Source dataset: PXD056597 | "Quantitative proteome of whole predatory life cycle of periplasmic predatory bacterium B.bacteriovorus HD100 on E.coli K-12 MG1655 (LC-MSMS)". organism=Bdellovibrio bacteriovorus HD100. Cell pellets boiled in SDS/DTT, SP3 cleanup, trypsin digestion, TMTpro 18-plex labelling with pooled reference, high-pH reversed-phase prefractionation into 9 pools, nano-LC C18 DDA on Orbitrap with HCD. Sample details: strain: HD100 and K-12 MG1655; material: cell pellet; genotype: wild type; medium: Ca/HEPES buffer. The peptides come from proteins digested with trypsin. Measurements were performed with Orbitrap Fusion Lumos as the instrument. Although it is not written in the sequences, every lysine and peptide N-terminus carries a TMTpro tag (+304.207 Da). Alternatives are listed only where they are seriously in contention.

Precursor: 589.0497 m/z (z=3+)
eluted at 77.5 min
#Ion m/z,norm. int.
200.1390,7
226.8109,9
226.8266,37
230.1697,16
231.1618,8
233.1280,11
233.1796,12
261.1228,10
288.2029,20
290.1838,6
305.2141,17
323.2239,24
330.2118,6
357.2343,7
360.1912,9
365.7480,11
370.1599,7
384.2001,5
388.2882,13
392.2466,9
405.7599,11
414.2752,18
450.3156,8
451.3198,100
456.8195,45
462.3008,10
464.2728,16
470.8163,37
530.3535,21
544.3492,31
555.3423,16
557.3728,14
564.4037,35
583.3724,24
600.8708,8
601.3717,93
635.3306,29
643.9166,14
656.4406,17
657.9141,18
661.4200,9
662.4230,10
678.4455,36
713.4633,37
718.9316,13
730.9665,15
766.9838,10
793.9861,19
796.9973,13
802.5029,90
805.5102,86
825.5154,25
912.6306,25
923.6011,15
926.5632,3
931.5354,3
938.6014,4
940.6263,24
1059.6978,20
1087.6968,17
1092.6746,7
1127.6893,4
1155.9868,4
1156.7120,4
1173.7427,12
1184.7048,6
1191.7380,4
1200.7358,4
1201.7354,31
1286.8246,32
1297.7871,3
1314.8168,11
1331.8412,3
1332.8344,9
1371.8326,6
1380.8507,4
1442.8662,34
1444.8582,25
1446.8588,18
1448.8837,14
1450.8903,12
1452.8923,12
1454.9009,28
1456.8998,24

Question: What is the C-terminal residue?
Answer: K (lysine).

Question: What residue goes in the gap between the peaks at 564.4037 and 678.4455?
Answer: Spacing 114.0418 -> asparagine (N), residue mass 114.0429.

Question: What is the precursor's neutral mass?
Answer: 1764.127 Da = 3 × (m/z − 1.00728).

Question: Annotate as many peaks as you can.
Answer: b1++ = 231.1618; intact tag = 305.2141; b4-NH3++ = 357.2343; b4++ = 365.7480; b5-NH3++ = 405.7599; b5++ = 414.2752; y1+ = 451.3198; b6-NH3++ = 462.3008; b6++ = 470.8163; b7++ = 544.3492; b2-NH3+ = 557.3728; y2+ = 564.4037; precursor-NH3+++ = 583.3724; b8++ = 601.3717; b3-NH3+ = 656.4406; b9++ = 657.9141; y3-NH3+ = 661.4200; y3+ = 678.4455; b4-NH3+ = 713.4633; y4+ = 825.5154; a6+ = 912.6306; b6-NH3+ = 923.6011; y5+ = 938.6014; b6+ = 940.6263; a7+ = 1059.6978; b7+ = 1087.6968; y7+ = 1092.6746; a8+ = 1173.7427; b8-NH3+ = 1184.7048; y8+ = 1191.7380; b8+ = 1201.7354; a9+ = 1286.8246; b9-NH3+ = 1297.7871; b9+ = 1314.8168

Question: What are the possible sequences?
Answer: RIVGPLFNIK
Estimated confidence: 99%

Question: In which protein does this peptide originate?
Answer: HAMP domain-containing protein (Bd2998, Q6MIZ6), residues 96 to 105.